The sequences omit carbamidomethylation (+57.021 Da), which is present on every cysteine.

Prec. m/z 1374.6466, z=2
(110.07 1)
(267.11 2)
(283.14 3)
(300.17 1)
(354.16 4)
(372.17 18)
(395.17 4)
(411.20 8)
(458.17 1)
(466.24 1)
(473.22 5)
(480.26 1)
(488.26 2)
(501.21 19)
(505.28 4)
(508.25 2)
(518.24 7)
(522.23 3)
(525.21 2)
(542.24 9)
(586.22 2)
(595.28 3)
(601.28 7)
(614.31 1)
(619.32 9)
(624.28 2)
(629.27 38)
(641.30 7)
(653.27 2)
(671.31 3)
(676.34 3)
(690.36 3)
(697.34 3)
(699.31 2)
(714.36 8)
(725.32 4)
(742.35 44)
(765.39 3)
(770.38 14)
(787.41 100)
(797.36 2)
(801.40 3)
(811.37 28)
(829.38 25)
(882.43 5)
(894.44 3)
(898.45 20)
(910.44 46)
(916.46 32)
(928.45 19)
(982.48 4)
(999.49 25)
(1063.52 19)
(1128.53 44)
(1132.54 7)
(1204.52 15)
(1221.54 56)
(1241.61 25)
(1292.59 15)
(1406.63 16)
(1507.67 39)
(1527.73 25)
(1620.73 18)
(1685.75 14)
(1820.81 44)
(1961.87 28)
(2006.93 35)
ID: AYHEQLSVAEITNACFE[Dehydrated]P[Oxidation]ANQMVK
Confidence: good, 90%
Molecular formula: C119H182N32O39S2
Theoretical neutral mass: 2747.2683 Da
Error: +3.8 ppm
Share of listed intensity explained: 67%
Precursor neutral mass: 2747.279 Da
Residues the ladder does not order: A1-H3, C15-P18, Q21-K24
Ion assignments:
m/z 110.07: imm(H)
m/z 267.11: int(HE)
m/z 354.16: b3-18
m/z 372.17: b3
m/z 395.17: int(HEQ)
m/z 473.22: a4
m/z 488.26: y4-17
m/z 501.21: b4
m/z 505.28: y4
m/z 508.25: int(HEQL)
m/z 619.32: y5
m/z 629.27: b5
m/z 690.36: y6
m/z 714.36: a6
m/z 725.32: b6-17
m/z 742.35: b6
m/z 811.37: b7-18
m/z 829.38: b7
m/z 910.44: b8-18
m/z 928.45: b8
m/z 982.48: b9-17
m/z 999.49: b9
m/z 1128.53: b10
m/z 1204.52: y10-17
m/z 1221.54: y10
m/z 1241.61: b11
m/z 1292.59: y11
m/z 1406.63: y12
m/z 1507.67: y13
m/z 1527.73: b14
m/z 1620.73: y14
m/z 1820.81: y16
m/z 2006.93: y18

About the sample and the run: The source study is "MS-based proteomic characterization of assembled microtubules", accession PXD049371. The specimen is from Bos taurus. Microtubules pelleted, depolymerized, seeds removed; supernatant or tubulin stacked in NuPAGE gel, in-gel trypsin digestion; nanoLC C18 60 min gradient, Q Exactive HF MS/MS. Experimental condition: material: purified brain tubulin; treatment: none (purified tubulin). The proteins were cleaved with trypsin. Instrument used: Q Exactive HF.